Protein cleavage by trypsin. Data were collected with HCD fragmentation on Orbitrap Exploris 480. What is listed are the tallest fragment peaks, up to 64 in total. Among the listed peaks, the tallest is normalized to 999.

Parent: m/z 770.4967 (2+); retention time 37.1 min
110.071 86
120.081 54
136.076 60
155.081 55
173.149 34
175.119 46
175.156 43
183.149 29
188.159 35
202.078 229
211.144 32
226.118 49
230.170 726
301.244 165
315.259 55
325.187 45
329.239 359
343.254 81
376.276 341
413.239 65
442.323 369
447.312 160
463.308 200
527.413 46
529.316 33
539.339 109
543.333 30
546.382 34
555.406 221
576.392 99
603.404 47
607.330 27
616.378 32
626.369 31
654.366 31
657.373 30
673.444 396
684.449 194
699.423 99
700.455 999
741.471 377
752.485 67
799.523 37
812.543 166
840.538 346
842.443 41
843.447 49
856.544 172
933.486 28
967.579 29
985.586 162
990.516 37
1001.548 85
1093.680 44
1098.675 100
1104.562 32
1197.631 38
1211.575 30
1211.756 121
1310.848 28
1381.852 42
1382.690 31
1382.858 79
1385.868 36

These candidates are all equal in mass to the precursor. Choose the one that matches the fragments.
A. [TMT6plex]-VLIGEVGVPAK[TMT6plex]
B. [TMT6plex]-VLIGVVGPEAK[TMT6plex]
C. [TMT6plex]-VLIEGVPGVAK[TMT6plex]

It's C: [TMT6plex]-VLIEGVPGVAK[TMT6plex]. Matched b and y ions: 13 for A, 9 for B and 17 for C.

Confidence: very strong
Peak identities: 155.081: int PG; 230.170: tag ion; 301.244: a1; 325.187: int PGVA; 329.239: b1; 376.276: y1; 413.239: int LIEG; 442.323: b2; 447.312: y2; 527.413: a3; 546.382: y3; 555.406: b3; 603.404: y4; 684.449: b4; 700.455: y5; 741.471: b5; 799.523: y6; 812.543: a6; 840.538: b6; 856.544: y7; 967.579: y8-H2O; 985.586: y8; 1093.680: b9; 1098.675: y9; 1211.756: y10